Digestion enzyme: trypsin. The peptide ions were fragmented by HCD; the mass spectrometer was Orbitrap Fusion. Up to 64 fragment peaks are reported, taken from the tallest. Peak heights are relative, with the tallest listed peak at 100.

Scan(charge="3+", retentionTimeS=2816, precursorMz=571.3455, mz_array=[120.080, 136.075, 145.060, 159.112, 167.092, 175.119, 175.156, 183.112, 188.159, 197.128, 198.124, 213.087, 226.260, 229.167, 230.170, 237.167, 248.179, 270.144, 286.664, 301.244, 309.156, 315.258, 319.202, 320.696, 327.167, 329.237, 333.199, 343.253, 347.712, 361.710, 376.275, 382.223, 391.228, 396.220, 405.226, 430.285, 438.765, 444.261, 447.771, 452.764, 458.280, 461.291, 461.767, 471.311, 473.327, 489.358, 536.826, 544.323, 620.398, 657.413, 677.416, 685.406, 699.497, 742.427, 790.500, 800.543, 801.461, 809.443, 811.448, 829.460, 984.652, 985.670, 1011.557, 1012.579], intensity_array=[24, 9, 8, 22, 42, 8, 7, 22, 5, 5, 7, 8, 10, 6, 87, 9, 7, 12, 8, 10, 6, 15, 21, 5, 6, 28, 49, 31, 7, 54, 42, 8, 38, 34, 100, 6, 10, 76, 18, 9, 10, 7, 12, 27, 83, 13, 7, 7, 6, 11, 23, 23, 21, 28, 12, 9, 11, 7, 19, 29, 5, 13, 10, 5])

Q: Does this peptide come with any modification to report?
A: Yes (a TMT 6/10/11-plex tag on the N-terminus, carbamidomethylation on H3 and a TMT 6/10/11-plex tag on K11).

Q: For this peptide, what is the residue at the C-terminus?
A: Lysine, K.

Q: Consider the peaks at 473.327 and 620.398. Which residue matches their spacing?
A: That is a gap of 147.071, so it matches phenylalanine (F) (residue mass 147.068).

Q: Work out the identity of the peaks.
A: imm(F) 120.080; internal GS 145.060; tag ion 230.170; y2^2 237.167; a1 315.258; b3^2 333.199; b1 343.253; b4^2 361.710; y1 376.275; b5-H2O^2 396.220; b5^2 405.226; b6-H2O^2 452.764; b6^2 461.767; b2 471.311; y2 473.327; y3 620.398; y4 677.416; y5 790.500; b5 809.443

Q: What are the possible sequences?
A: [TMT6plex]-LQH[Carbamidomethyl]GSILGFPK[TMT6plex] (confidence 90%)

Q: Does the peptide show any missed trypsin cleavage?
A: Zero missed sites.

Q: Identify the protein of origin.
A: Glutamate dehydrogenase 2, mitochondrial (GLUD2, P49448), residues 353 to 363 (shared; other genes: 1).